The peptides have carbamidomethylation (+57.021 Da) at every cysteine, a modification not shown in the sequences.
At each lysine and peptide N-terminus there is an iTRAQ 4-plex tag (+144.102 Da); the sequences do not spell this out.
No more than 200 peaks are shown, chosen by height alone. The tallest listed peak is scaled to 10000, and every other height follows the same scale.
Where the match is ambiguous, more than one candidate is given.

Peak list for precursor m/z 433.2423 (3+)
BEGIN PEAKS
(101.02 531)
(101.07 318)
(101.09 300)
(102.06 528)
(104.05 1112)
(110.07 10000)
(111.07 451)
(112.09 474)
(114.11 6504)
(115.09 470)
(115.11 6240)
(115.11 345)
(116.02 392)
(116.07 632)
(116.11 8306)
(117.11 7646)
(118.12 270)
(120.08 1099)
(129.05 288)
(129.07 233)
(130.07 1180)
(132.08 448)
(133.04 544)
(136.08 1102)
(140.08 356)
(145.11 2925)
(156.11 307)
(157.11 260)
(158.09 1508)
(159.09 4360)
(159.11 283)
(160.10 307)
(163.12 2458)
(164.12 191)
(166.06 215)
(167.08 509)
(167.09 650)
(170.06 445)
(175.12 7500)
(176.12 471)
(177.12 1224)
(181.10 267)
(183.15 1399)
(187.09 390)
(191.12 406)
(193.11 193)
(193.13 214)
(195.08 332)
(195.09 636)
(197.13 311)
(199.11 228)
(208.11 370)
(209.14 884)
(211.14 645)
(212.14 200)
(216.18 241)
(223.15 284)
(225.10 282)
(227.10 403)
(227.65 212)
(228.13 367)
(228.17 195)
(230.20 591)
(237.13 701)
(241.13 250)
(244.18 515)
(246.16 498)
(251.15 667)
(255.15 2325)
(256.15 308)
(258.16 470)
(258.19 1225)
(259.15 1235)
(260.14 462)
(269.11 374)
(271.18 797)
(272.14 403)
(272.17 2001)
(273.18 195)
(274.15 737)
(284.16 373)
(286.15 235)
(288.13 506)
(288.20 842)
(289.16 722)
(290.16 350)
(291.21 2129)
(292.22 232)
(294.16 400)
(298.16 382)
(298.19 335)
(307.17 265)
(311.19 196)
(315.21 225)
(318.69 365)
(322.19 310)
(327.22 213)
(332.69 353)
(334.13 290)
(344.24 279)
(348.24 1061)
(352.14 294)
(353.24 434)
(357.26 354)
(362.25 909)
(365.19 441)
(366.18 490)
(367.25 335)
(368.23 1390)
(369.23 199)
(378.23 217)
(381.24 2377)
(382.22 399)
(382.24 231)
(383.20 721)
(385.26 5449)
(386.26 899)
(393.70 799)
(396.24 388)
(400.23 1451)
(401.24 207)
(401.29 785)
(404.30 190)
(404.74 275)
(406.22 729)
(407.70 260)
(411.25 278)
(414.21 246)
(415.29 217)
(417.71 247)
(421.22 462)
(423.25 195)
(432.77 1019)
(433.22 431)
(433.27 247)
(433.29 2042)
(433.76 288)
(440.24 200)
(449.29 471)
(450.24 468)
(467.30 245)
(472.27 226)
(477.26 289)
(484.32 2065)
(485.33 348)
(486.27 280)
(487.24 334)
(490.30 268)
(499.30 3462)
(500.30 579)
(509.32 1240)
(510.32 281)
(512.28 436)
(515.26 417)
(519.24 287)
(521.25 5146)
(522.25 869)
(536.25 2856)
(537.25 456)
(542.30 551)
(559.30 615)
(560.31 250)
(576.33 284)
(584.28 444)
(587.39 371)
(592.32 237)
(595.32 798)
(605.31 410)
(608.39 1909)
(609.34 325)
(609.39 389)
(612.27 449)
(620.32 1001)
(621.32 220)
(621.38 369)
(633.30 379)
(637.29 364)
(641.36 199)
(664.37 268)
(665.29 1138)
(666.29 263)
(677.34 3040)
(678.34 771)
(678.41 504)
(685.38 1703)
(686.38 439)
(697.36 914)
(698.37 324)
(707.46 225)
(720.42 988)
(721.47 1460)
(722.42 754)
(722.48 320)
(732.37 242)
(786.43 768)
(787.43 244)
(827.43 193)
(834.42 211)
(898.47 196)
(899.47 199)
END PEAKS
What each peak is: [(175.12, "y1+ +R"), (288.20, "y2+ +I"), (385.26, "y3+ +P"), (193.13, "y3++"), (484.32, "y4+ +V"), (621.38, "y5+ +H"), (311.19, "y5++"), (678.41, "y6+ +G"), (259.15, "b1+ +N"), (406.22, "b2+ +F"), (521.25, "b3+ +D"), (620.32, "b4+ +V"), (677.34, "b5+ +G"), (407.70, "b6++ +H"), (157.11, "y1-H2O+"), (158.09, "y1-NH3+"), (271.18, "y2-NH3+"), (367.25, "y3-H2O+"), (368.23, "y3-NH3+"), (467.30, "y4-NH3+"), (378.23, "a2+"), (592.32, "a4+"), (294.16, "int(VGH)"), (110.07, "imm. H"), (112.09, "imm. R-NH3"), (120.08, "imm. F"), (145.11, "intact tag"), (114.11, "reporter ion"), (115.11, "reporter ion"), (115.11, "reporter ion"), (116.11, "reporter ion"), (117.11, "reporter ion"), (111.07, "imm. H M+1"), (118.12, "reporter ion M+1"), (176.12, "y1+ M+1"), (369.23, "y3-NH3+ M+1"), (386.26, "y3+ M+1"), (485.33, "y4+ M+1"), (522.25, "b3+ M+1"), (621.32, "b4+ M+1"), (678.34, "b5+ M+1")]
Peptide candidates: {"NFDVGHVPIR": "99%"}
Theoretical neutral mass: 1296.7061 Da
Backbone bonds with an ion: 9 of 9
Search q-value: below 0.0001
From protein: Methionine aminopeptidase 2 (Metap2, O08663)
Residues: 386-395
Protein's organism: Mus musculus
Neutral mass: 1296.705 Da

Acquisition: Sample species: Mus musculus. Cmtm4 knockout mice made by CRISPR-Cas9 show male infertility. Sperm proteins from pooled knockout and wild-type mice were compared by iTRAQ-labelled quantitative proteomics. The sample: material: sperm; itraq mix: Cmtm4 knockout and wild type. Proteins were subjected to digestion with trypsin. Mass spectrometer used: Q Exactive.